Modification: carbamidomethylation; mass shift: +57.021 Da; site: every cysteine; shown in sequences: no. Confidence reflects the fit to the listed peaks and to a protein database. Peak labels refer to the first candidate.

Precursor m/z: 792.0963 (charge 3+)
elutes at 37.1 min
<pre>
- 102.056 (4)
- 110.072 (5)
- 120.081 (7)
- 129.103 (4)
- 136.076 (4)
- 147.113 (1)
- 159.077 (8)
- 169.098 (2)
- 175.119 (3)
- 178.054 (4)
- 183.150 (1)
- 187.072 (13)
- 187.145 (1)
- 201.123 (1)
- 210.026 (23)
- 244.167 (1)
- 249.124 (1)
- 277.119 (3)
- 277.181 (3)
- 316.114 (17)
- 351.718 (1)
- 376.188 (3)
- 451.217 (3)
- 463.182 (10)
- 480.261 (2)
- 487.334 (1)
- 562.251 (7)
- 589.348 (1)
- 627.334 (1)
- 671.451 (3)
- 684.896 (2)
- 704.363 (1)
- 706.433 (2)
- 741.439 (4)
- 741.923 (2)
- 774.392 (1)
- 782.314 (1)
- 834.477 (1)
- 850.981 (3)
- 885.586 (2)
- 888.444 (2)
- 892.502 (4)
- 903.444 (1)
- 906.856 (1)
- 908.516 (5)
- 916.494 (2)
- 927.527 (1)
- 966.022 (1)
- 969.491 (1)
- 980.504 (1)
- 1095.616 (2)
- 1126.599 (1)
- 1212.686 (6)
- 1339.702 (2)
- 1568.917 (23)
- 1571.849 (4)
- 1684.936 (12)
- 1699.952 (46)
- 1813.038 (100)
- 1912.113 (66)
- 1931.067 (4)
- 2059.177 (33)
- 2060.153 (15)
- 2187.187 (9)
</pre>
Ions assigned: 147.113 (y1 +K); 487.334 (y4 +ALR); 244.167 (y4++); 671.451 (y6 +AI); 885.586 (y8 +TL); 1212.686 (y11 +PDD); 684.896 (y12++ +R); 741.439 (y13++ +L); 1568.917 (y14 +S); 1699.952 (y15 +M); 1813.038 (y16 +L); 1912.113 (y17 +V); 2059.177 (y18 +F); 187.072 (b2 +DA); 316.114 (b3 +E); 463.182 (b4 +F); 562.251 (b5 +V); 129.103 (y1-H2O); 159.077 (a2); 201.123 (int SL); 249.124 (int EF-CO); 277.119 (int EF); 376.188 (int EFV); 102.056 (Imm-E); 120.081 (Imm-F)
Ranking:
1) DAEFVLMSLRPDDTLAIALRK - secure, 99%
Monoisotopic mass: 2373.2726 Da | Mass error: -2.3 ppm | Cleavages seen: 13 of 20 | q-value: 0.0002 | Protein: CBS domain containing protein (ACA1_267340, L8H2L9) | Species: Acanthamoeba castellanii | Neutral mass: 2373.267 Da

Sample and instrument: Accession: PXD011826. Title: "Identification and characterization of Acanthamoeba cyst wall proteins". Species sampled: Acanthamoeba castellanii str. Neff. The sample: strain: Neff; material: purified mature cyst walls. Protease for the digest: trypsin.